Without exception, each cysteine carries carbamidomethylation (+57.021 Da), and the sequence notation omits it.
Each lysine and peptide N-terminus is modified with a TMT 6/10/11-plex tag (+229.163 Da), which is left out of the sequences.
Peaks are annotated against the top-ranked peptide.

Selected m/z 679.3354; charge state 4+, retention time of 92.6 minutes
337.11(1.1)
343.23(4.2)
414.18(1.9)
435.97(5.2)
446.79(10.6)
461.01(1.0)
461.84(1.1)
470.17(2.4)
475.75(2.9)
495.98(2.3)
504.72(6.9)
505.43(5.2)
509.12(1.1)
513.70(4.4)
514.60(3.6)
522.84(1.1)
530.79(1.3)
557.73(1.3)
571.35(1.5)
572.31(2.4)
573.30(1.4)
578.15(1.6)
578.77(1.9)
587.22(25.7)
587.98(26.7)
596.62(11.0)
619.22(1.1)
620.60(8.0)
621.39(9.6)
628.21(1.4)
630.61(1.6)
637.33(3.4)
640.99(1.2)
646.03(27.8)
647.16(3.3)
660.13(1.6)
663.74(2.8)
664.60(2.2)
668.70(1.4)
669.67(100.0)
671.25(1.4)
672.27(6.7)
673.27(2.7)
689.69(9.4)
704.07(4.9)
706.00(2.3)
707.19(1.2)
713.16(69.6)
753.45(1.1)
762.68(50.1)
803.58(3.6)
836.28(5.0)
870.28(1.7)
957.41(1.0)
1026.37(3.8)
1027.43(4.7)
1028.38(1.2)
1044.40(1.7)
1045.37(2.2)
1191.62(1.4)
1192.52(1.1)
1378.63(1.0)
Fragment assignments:
343.23,b1
446.79,y12+++
596.62,b9++
620.60,y12-H3PO4++ or y11++
646.03,b10++
663.74,y13-H3PO4++
669.67,y12++
672.27,b4
673.27,b4 13C
689.69,b11++
713.16,y13++
762.68,y14++
1045.37,y10-H3PO4
Putative peptide: IPMTPTSSFVSPPPPTAS[Phospho]PHSNR - favoured, 70% or IPMTPTSSFVSPPPPTASPHS[Phospho]NR - outside chance, 20%
The site of the modification is ambiguous.
Organism: Homo sapiens

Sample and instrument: Sample from Homo sapiens. Experimental condition: strain: HEK293T; material: cells; extract: phosphopeptide enrichment (Fe-NTA); fraction: 1. Proteolysis: trypsin. The spectra come from Orbitrap Fusion Lumos, and fragmentation was by CID. Expect fragment mass errors of up to 0.5 m/z.